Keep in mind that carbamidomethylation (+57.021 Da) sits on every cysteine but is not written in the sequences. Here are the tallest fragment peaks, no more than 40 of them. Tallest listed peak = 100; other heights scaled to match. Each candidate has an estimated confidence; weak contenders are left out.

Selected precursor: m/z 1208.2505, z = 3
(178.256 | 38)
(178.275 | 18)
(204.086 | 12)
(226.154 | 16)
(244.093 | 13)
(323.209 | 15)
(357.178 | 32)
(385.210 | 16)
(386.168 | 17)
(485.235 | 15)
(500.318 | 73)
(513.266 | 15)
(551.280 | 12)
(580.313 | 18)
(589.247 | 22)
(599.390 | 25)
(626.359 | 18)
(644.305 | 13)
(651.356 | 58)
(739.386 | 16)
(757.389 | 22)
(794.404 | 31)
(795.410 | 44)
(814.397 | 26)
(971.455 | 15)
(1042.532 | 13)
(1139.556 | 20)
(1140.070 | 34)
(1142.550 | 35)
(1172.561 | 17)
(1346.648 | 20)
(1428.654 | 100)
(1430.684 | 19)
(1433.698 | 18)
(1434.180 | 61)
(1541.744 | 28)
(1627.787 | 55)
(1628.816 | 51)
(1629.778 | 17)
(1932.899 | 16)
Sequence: IQDVGLMPMGGM(ox)VPGPVSAAAPASEAAEEEDVPKQK, possible; alternatively IQDVGLMPM(ox)GGMVPGPVSAAAPASEAAEEEDVPKQK, possible
Localization is not certain.
From protein: Large ribosomal subunit protein bL12m (Mrpl12, Q9DB15)
Annotated peaks (first sequence):
(178.256 | 38) (?)
(178.275 | 18) (?)
(204.086 | 12) (?)
(226.154 | 16) (?)
(244.093 | 13) (?)
(323.209 | 15) (?)
(357.178 | 32) (b3)
(385.210 | 16) (internal DVGL)
(386.168 | 17) (?)
(485.235 | 15) (?)
(500.318 | 73) (y4)
(513.266 | 15) (b5)
(551.280 | 12) (y9²⁺)
(580.313 | 18) (?)
(589.247 | 22) (internal PMGGM(ox)V)
(599.390 | 25) (y5)
(626.359 | 18) (b6)
(644.305 | 13) (?)
(651.356 | 58) (?)
(739.386 | 16) (b7-H2O)
(757.389 | 22) (b7)
(794.404 | 31) (?)
(795.410 | 44) (?)
(814.397 | 26) (y15²⁺)
(971.455 | 15) (?)
(1042.532 | 13) (?)
(1139.556 | 20) (y23²⁺)
(1140.070 | 34) (?)
(1142.550 | 35) (?)
(1172.561 | 17) (y10)
(1346.648 | 20) (?)
(1428.654 | 100) (?)
(1430.684 | 19) (?)
(1433.698 | 18) (y29²⁺)
(1434.180 | 61) (?)
(1541.744 | 28) (?)
(1627.787 | 55) (y15)
(1628.816 | 51) (?)
(1629.778 | 17) (?)
(1932.899 | 16) (?)

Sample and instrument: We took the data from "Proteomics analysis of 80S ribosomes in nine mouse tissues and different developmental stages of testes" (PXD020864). The sample under study is from Mus musculus. Sample conditions: material: kidney; time: adult; extract: 80S ribosome (monosome) proteins. Peptides were produced with trypsin as the protease. Peptides were fragmented with HCD and the spectra were recorded on Orbitrap Fusion Lumos.